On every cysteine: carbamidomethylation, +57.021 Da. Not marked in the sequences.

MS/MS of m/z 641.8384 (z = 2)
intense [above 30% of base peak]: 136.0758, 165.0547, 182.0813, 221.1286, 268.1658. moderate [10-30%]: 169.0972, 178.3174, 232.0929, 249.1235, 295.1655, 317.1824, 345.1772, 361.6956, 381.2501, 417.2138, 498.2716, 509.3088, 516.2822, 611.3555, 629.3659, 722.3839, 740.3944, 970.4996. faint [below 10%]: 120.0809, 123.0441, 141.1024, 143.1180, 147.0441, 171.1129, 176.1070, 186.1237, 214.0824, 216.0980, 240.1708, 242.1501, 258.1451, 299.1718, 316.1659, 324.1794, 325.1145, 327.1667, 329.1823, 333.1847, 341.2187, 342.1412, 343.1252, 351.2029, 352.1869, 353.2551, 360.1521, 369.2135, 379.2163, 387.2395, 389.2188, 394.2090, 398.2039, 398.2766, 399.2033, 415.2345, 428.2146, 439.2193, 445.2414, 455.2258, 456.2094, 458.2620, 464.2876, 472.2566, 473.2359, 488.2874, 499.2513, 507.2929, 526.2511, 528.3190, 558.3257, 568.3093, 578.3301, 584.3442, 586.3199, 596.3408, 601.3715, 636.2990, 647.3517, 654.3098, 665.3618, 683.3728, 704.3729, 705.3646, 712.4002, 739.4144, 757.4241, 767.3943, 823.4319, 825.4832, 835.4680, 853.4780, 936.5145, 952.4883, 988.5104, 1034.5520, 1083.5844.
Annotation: 182.0813 y1 | 221.1286 a2 | 268.1658 int PAV | 136.0758 imm. Y | 509.3088 int PAVLQ | 169.0972 int PA | 249.1235 b2 | 740.3944 b7-NH3 | 381.2501 int PAVL | 345.1772 int SSGL | 516.2822 b5 | 498.2716 b5-H2O | 295.1655 y2 | 970.4996 b10-H2O | 232.0929 int SSG | 611.3555 b6-H2O | 629.3659 b6 | 417.2138 b4 | 143.1180 int AV-CO | 242.1501 int LQ | 596.3408 int PAVLQS | 214.0824 int SSG-H2O | 636.2990 y6-H2O | 988.5104 b10 | 399.2033 b4-H2O | 654.3098 y6 | 488.2874 a5 | 171.1129 int AV | 258.1451 int SGL | 1034.5520 y10 | 526.2511 y5 | 757.4241 b7 | 767.3943 y7 | 120.0809 imm. F | 141.1024 int PA-CO | 352.1869 y3 | 341.2187 int VLQ | 415.2345 int FPAV | 329.1823 int LQS | 216.0980 int QS | 739.4144 b7-H2O | 601.3715 a6 | 316.1659 int FPA | 439.2193 y4 | 360.1521 int QSSG | 1083.5844 b11-H2O | 389.2188 a4
Top hit: TFPAVLQSSGLY (confidence 99%)
Formula: C60H91N13O18 | Mass error: +1.4 ppm | Peptide ends: one end was not made by the enzyme | Order not fixed by the main ion series: T1-F2, P3-A4

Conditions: Biological source: Homo sapiens. Sample conditions: method: Orbitrap Fusion Lumos, chymotrypsin digest, EThcD. Proteolysis was carried out with chymotrypsin. Method used for fragmentation: HCD.